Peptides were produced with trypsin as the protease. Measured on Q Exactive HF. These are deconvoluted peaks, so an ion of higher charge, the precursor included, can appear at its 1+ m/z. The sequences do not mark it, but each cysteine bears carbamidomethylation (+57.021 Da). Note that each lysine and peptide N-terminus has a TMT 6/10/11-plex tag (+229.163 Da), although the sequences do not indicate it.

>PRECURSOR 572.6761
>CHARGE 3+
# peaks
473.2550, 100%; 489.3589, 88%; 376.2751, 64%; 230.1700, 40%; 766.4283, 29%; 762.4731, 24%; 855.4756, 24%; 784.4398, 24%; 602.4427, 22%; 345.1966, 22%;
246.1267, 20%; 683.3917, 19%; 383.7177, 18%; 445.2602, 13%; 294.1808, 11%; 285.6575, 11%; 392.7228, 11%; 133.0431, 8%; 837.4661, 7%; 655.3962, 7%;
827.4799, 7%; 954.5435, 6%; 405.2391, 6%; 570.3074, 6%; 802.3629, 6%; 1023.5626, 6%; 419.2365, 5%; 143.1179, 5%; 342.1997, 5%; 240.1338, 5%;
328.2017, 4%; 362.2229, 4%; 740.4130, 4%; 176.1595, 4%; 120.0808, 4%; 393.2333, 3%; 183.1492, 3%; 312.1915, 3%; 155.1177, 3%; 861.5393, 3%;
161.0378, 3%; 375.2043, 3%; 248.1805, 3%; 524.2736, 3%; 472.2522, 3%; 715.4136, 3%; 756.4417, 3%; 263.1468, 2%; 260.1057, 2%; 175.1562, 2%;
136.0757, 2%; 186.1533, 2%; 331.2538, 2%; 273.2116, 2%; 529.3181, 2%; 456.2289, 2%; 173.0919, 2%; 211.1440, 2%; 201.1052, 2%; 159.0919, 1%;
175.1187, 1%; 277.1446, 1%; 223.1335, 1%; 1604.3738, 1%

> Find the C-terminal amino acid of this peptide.
K, lysine.

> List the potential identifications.
DQPLTAVCILK
Assignment confidence: 0.99

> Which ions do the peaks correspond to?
{"473.26": "b2", "489.36": "y2", "376.28": "y1", "230.17": "intact tag", "766.43": "b5-H2O", "762.47": "y4", "855.48": "b6", "784.44": "b5", "602.44": "y3", "345.20": "b1", "683.39": "b4", "445.26": "a2", "294.18": "PLT-H2O internal", "133.04": "imm(C(cam))", "837.47": "b6-H2O", "655.40": "a4", "827.48": "a6", "954.54": "b7", "570.31": "b3", "183.15": "PL-CO internal", "312.19": "PLT internal", "861.54": "y5", "756.44": "a5", "260.11": "VC internal", "456.23": "b2-NH3", "173.09": "TA internal", "211.14": "PL internal"}

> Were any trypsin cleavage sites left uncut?
Count: 0.

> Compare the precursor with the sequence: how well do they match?
Theory gives m/z 572.6759; the error is then +0.4 ppm.